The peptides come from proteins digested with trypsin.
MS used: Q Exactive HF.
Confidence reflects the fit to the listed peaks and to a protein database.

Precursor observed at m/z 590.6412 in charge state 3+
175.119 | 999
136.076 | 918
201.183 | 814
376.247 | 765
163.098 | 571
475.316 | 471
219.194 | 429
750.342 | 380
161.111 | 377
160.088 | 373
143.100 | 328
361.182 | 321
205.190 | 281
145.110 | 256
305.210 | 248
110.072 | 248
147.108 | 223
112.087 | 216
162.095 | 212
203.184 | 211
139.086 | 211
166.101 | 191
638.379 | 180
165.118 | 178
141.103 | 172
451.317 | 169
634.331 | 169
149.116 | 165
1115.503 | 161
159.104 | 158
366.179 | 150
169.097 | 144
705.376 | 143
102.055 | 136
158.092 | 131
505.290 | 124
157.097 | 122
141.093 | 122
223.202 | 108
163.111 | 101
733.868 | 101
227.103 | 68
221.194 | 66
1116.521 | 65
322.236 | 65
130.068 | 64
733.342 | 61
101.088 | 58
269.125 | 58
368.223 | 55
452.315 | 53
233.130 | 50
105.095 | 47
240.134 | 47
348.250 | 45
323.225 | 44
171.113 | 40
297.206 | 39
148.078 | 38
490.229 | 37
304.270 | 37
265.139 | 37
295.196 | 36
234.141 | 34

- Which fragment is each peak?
  175.119 y1 +R; 361.182 y3 +GE; 490.229 y4 +E; 750.342 y6 +PY; 376.247 b1 +[iTRAQ8plex]-A; 475.316 b2 +V; 638.379 b3 +Y; 705.376 b9^2; 158.092 y1-NH3; 1115.503 y9-NH3; 348.250 a1; 102.055 imm. E; 112.087 imm. R-NH3; 136.076 imm. Y; 305.210 whole tag

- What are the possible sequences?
    [iTRAQ8plex]-AVYPERPYEGER	0.99